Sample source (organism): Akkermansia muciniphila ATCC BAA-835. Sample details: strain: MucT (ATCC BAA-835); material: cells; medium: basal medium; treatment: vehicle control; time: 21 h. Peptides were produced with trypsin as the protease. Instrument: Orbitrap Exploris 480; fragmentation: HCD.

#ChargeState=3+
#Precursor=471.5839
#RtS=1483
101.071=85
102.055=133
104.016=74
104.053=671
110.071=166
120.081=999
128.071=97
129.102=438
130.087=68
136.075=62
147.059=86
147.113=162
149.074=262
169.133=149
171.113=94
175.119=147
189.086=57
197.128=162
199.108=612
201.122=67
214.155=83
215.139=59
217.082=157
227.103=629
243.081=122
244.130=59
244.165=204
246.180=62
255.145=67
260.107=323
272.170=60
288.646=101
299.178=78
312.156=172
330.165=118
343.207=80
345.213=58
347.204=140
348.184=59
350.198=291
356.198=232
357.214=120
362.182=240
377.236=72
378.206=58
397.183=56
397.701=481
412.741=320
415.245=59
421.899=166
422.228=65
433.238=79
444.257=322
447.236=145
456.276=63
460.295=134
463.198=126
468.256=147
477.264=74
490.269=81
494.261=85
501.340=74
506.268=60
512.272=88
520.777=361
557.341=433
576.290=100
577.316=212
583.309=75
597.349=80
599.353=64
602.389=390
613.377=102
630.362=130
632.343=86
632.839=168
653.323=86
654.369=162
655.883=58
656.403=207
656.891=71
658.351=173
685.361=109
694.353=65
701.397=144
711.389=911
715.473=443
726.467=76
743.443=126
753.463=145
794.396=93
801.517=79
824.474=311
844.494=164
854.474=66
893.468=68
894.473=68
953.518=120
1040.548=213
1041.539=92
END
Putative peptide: MQLSEIGGHLTAR, secure
Mods: none; Monoisotopic mass: 1411.7242 Da; From protein: Aminotransferase class I and II (Amuc_1487, B2UL36); Position in protein: 2-14; Stretches of unproven order: M1-Q2, H9-L10, T11-A12
Fragment annotation: {"101.071": "Q immonium", "102.055": "E immonium", "104.053": "M immonium", "110.071": "H immonium", "175.119": "y1", "243.081": "b2-NH3", "260.107": "b2", "299.178": "y5²⁺", "312.156": "int(LSE-H2O)", "330.165": "int(LSE)", "347.204": "y3", "356.198": "y7²⁺", "412.741": "y8²⁺", "468.256": "y9-H2O²⁺", "477.264": "y9²⁺", "520.777": "y10²⁺", "577.316": "y11²⁺", "597.349": "y5", "632.343": "y12-H2O²⁺", "632.839": "y12-NH3²⁺", "654.369": "y6", "711.389": "y7", "824.474": "y8", "953.518": "y9", "1040.548": "y10"}
Likely co-fragmented peptide: HTSHLFAVFPGNQISKLKTPK (5+, m/z 470.87): y1 147.113, y2 244.165, y3 345.213, b5 576.290, b7 794.396, y7 801.517, b8 893.468